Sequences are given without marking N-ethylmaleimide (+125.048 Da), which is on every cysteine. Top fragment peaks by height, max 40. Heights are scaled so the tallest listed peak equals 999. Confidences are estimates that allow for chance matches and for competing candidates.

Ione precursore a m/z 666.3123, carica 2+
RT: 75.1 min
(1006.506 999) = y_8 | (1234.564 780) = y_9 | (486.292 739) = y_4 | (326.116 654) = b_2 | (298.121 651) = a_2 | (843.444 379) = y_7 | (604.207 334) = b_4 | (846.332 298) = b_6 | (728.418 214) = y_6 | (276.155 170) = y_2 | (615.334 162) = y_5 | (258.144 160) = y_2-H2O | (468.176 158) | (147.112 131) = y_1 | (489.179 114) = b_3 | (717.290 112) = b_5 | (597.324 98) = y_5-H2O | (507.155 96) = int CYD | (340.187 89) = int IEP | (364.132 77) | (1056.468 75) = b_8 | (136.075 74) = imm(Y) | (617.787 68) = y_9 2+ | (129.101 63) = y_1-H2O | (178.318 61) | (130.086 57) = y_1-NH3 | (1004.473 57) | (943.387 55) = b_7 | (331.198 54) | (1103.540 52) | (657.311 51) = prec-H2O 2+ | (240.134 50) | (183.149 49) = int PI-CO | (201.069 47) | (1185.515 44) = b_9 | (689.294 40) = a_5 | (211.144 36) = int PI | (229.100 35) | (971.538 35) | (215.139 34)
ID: PCYDIEPIEK
Assignment confidence: firm, 99%
Calculated mass: 1330.6115 Da | Mass error: -1.1 ppm | Intensity explained: 91% | Residues the ladder does not order: none

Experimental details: Species listed for the study: Yarrowia lipolytica and Rhodotorula toruloides. Conditions of this sample: strain: IFO0880; material: cells; method: label-free data-dependent acquisition, Orbitrap Fusion Lumos. Peptides were produced with trypsin as the protease. Fragmentation = HCD.